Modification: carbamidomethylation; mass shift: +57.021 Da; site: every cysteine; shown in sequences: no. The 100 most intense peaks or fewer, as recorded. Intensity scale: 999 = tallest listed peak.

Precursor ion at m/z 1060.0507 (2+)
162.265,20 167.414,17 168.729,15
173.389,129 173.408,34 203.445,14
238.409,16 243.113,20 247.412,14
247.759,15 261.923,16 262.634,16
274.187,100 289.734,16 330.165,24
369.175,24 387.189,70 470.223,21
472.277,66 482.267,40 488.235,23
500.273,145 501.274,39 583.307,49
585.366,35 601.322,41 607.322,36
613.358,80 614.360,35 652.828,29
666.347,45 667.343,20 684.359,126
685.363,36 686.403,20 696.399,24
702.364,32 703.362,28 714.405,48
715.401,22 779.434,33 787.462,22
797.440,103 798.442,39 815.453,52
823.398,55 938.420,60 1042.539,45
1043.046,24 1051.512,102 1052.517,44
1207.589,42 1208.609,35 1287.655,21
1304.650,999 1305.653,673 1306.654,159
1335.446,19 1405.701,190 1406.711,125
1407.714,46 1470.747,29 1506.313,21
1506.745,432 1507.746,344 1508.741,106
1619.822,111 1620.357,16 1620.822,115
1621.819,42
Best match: GITDLITTPGVIN(+0.98)TDFADVR
Assignment confidence: firm
Also possible: n/a
Modifications: deamidation on N13 | Molecular formula: C93H151N23O33 | Calculated mass: 2118.0845 Da | Intensity explained: 83% | Backbone bonds with an ion: 11 of 19 | Protein: Cell division protein FtsZ (ftsZ, A0A0D8FTN2) | Residues: 193-212 | Residues the ladder does not order: G1-D4, G10-V11, T14-D15, F16-D18, V19-R20
Explained peaks:
y2 274.187
int ITD 330.165
b4-H2O 369.175
b4 387.189
a5 472.277
b5-H2O 482.267
b5 500.273
b5 isotope 501.274
int PGVIN(+0.98)T 583.307
a6 585.366
y5 607.322
b6 613.358
b6 isotope 614.360
y12++ 652.828
b7-H2O 696.399
b7 714.405
a8 787.462
b8-H2O 797.440
b8-H2O isotope 798.442
b8 815.453
y7 823.398
y8 938.420
y9 1051.512
y9 isotope 1052.517
y11 1207.589
y12 1304.650
y12 isotope 1305.653
y12 2nd isotope 1306.654
y13 1405.701
y13 isotope 1406.711
y13 2nd isotope 1407.714
y14 1506.745
y14 isotope 1507.746
y14 2nd isotope 1508.741
y15 1619.822
y15 isotope 1620.822
y15 2nd isotope 1621.819

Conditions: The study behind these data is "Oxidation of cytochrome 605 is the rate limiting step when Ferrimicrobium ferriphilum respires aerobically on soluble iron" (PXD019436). Species sampled: Ferrimicrobium acidiphilum DSM 19497. Sample conditions: run type: fraction series; strain: DSM 19497; material: cells; fraction: basic reverse phase fraction 11. Proteolysis: trypsin. Acquired on Orbitrap Fusion with HCD.